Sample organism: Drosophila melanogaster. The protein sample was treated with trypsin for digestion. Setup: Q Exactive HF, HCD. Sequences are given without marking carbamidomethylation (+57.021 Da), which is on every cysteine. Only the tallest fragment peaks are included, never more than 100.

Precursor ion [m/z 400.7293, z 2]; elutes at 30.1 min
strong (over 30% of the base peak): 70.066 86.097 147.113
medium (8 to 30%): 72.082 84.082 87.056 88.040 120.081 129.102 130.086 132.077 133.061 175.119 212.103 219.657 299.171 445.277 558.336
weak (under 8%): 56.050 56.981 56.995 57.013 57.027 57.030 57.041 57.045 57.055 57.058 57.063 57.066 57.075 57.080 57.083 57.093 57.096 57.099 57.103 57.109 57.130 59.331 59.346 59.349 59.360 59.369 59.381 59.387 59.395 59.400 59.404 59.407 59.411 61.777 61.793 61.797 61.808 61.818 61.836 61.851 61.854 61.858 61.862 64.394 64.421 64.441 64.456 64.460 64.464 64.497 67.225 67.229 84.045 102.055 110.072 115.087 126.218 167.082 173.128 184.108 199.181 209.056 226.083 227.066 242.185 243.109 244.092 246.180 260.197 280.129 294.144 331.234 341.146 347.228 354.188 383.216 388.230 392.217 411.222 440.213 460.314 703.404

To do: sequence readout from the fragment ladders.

The precursor sits at m/z 400.7293 with charge 2+, so the neutral mass is 799.444 Da.

y series (read from the C-terminus; start 19.018, water plus a proton):
y1 147.113: +128.095 = K
y2 246.180: +99.067 = V
y3 347.228: +101.048 = T
y4 460.314: +113.086 = L/I
y6 703.404: +243.090 = possibly D + Q, or E + N, or G + W (order not shown)
From the last y ion to the intact peptide (MH+): 97.05 = P

From a start of one proton (1.007), the b ions read from the N-terminal end:
b2 212.103: +211.096 = possibly N + P (order not shown)
b3 341.146: +129.043 = E

The complement of y 703.404 lies 114.05 from b 212.103: N

The peptide matched here is PNELTVK; its mass is calculated as 799.444 Da. The steps do not tell L from I, so the letters chosen there are not shown by the ladders.

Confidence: 98%
Fragment matches:
mz,ion
70.07,imm P
86.10,imm L/I
147.11,y(1)
129.10,y(1)-H2O
130.09,y(1)-NH3
72.08,imm V
84.08,imm K-NH3
87.06,imm N
212.10,b(2)
246.18,y(2)
341.15,b(3)
460.31,y(4)
347.23,y(3)
84.05,imm E-H2O
184.11,a(2)
102.06,imm E
703.40,y(6)
392.22,precursor-NH3^2+